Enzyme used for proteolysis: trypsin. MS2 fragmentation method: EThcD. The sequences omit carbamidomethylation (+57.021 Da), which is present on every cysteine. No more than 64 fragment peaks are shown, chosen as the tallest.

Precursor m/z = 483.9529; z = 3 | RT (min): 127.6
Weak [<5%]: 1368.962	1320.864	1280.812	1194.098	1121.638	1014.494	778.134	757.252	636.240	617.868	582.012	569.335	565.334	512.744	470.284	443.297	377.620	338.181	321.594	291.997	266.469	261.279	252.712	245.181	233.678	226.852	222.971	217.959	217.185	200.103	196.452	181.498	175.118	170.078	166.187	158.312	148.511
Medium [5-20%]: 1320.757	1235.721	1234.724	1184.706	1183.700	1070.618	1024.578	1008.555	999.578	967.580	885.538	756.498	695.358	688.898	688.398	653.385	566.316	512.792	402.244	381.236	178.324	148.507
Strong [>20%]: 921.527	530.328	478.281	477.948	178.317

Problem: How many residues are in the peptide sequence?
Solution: The peptide has 13 residues.

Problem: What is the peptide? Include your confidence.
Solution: {"QALLSLLENALHK": "very high, 99%"}

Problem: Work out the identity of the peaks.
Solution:
- b2+, 200.103
- z3+, 381.236
- c4+, 443.297
- precursor-H2O+++, 477.948
- precursor-H2O+++ M+1, 478.281
- y9++, 512.792
- c5+, 530.328
- z5+, 566.316
- y10++, 569.335
- z11++, 617.868
- z12++, 653.385
- z6+, 695.358
- c7+, 756.498
- c8+, 885.538
- z8+, 921.527
- c9+, 999.578
- z9+, 1008.555
- y9+, 1024.578
- c10+, 1070.618
- z10+, 1121.638
- c11+, 1183.700
- z11+, 1234.724
- z11+ M+1, 1235.721
- c12+, 1320.757

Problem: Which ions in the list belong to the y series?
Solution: y9 and y10.

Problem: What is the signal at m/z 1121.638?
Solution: For m/z 1121.638, the assignment is z10+: the last 10 residues (LSLLENALHK), charge 1+.

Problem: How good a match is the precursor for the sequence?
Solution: Computed m/z 483.9523, giving +1.2 ppm error.

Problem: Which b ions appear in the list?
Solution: b2.